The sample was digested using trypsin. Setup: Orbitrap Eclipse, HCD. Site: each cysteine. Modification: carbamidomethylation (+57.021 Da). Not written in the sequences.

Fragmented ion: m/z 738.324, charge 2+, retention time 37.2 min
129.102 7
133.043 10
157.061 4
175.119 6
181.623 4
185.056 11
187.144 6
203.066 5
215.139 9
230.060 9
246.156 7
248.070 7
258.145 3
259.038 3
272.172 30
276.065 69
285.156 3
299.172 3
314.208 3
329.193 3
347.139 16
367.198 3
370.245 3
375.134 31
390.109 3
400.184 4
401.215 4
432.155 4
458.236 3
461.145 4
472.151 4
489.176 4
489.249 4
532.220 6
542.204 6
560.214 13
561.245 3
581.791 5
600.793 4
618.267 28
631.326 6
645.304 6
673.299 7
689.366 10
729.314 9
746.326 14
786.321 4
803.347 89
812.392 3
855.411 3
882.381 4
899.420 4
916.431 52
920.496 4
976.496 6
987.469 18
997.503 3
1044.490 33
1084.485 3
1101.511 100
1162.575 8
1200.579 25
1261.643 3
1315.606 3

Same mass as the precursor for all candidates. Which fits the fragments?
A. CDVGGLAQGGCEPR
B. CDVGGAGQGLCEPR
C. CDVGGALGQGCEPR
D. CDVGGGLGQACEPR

It is C, CDVGGALGQGCEPR.

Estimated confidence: 0.99
Interpreted peaks:
175.119: y(1)
272.172: y(2)
401.215: y(3)
561.245: y(4)
618.267: y(5)
746.326: y(6)
803.347: y(7)
916.431: y(8)
987.469: y(9)
1044.490: y(10)
1101.511: y(11)
1200.579: y(12)
600.793: y(12)(2+)
1315.606: y(13)
276.065: b(2)
375.134: b(3)
432.155: b(4)
489.176: b(5)
560.214: b(6)
673.299: b(7)
786.321: y(7)-NH3
1084.485: y(11)-NH3
542.204: b(6)-H2O
133.043: a(1)
248.070: a(2)
347.139: a(3)
532.220: a(6)
645.304: a(7)
729.314: precursor-H2O(2+)
285.156: int(VGGA)
299.172: int(LGQ)